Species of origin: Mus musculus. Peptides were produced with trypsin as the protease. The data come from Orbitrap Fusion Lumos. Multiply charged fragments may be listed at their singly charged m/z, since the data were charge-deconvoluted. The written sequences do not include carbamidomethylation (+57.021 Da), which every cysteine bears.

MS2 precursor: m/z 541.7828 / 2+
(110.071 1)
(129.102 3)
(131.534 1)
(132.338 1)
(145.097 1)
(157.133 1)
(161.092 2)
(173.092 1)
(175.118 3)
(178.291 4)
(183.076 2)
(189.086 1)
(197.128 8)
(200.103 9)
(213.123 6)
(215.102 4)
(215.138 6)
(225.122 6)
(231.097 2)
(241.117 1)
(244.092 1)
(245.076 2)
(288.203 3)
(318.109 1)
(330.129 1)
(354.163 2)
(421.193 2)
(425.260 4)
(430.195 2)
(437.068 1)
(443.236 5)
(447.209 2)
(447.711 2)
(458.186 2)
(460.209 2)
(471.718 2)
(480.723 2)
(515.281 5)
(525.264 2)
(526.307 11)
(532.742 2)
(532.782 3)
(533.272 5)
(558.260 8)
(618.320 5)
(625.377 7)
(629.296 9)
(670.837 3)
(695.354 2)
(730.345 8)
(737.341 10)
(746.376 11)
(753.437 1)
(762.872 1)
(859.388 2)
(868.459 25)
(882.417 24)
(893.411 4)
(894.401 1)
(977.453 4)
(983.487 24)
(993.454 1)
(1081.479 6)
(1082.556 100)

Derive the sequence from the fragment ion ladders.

Precursor m/z 541.7828, charge 2+, neutral mass 1081.551 Da.

y series read C-terminus first; origin at water plus a proton (19.018):
y1 175.118: +156.100 = R
y2 288.203: +113.085 = L/I
y3 425.260: +137.057 = H
y4 526.307: +101.047 = T
y5 625.377: +99.070 = V
y6 753.437: +128.060 = Q
y7 868.459: +115.022 = D
y8 983.487: +115.028 = D
Last y ion to MH+: 99.07 = V

b series from the N-terminal end, starting value H+ (1.007):
b2 215.102: +214.095 = a gap that fits D + V (order open)
b3 330.129: +115.027 = D
b4 458.186: +128.057 = Q

The peptide assignment is VDDQVTHIR, for which the calculated mass is 1081.552 Da. These steps cannot tell L from I.

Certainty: 0.99
Annotated peaks: 175.118 = y1 | 288.203 = y2 | 425.260 = y3 | 526.307 = y4 | 625.377 = y5 | 753.437 = y6 | 868.459 = y7 | 983.487 = y8 | 215.102 = b2 | 330.129 = b3 | 458.186 = b4 | 533.272 = prec-17(2+) | 1082.556 = prec | 110.071 = H immonium